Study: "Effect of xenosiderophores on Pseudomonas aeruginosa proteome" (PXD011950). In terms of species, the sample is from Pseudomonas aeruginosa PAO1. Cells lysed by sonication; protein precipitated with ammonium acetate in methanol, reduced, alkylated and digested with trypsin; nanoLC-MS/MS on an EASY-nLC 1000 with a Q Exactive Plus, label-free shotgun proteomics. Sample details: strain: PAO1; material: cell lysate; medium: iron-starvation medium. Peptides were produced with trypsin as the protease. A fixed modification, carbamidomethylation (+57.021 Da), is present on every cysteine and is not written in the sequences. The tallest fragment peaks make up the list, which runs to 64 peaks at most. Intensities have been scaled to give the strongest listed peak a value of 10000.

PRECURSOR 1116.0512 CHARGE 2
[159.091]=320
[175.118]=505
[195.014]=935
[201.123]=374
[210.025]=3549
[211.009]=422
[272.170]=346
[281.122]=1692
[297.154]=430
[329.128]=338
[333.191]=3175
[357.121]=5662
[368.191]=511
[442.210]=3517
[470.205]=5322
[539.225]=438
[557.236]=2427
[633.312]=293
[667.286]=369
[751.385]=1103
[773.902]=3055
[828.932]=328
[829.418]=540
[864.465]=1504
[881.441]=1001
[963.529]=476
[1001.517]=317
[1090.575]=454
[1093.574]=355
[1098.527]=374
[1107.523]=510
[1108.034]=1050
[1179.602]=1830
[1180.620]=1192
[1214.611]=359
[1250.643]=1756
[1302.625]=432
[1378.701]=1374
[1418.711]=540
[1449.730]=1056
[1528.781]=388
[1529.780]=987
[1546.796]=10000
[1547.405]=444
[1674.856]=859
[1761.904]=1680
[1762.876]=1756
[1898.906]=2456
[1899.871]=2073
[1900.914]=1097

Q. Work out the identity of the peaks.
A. y2 +WK (333.19); y5 +FRD (751.39); y6 +I (864.47); y7 +V (963.53); y9 +SE (1179.60); y10 +A (1250.64); y11 +Q (1378.70); y12 +A (1449.73); y13 +P (1546.80); y13++ (773.90); y14 +Q (1674.86); y15 +S (1761.90); y15++ (881.44); b3 +(-17.03)-QNM (357.12); b4 +I (470.21); b5 +S (557.24); b17 (1898.91); y13-H2O (1528.78); y13-NH3 (1529.78); y14-H2O++ (828.93); y14-NH3++ (829.42); b5-H2O (539.23); b6-H2O (667.29); a3 (329.13); a4 (442.21); precursor-NH3++ (1107.52); int IS (201.12); int QPA (297.15); int PAQA (368.19); W immonium (159.09)

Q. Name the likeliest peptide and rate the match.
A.
* (-17.03)-QNMISQPAQASEVIFRDWK, firm

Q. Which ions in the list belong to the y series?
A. y2, y5, y6, y7, y9, y10, y11, y12, y13, y14 and y15.